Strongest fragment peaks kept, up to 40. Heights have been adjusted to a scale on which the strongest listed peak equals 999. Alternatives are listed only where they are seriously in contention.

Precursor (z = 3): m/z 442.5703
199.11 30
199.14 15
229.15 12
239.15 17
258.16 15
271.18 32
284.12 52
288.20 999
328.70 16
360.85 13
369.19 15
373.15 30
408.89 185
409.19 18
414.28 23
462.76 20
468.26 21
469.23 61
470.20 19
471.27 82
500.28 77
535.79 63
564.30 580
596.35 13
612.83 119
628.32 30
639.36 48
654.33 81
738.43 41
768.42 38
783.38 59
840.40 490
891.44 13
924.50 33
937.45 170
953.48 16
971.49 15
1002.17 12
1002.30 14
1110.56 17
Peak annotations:
  288.20 y2
  500.28 y4
  328.70 y5++
  471.27 y7++
  535.79 y8++
  564.30 y9++
  612.83 y10++
  408.89 y10+++
  199.11 b2
  271.18 y2-NH3
  639.36 y5-NH3
  738.43 y6-NH3
  924.50 y7-NH3
  462.76 y7-NH3++
  1110.56 y9-NH3
  284.12 internal PGE
  369.19 internal RPD
  373.15 internal GEW
  468.26 internal VRPD
  470.20 internal PGEW
Candidates, best first:
- TPGEWVRPDLR | confident
Modifications: none
Monoisotopic mass: 1324.6888 Da
Cleavages seen: 7 of 10
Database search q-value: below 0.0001
Protein match: ABC-type export system, outer membrane channel protein (CT0554, Q8KEX8)
Position in protein: 278-288
Species: Chlorobaculum tepidum
Precursor neutral mass: 1324.689 Da
Residues the ladder does not order: W5-V6, P8-D9, L10-R11

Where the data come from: Species sampled: Chlorobaculum tepidum TLS. Cleaved with trypsin. Note that fragmentation was by HCD.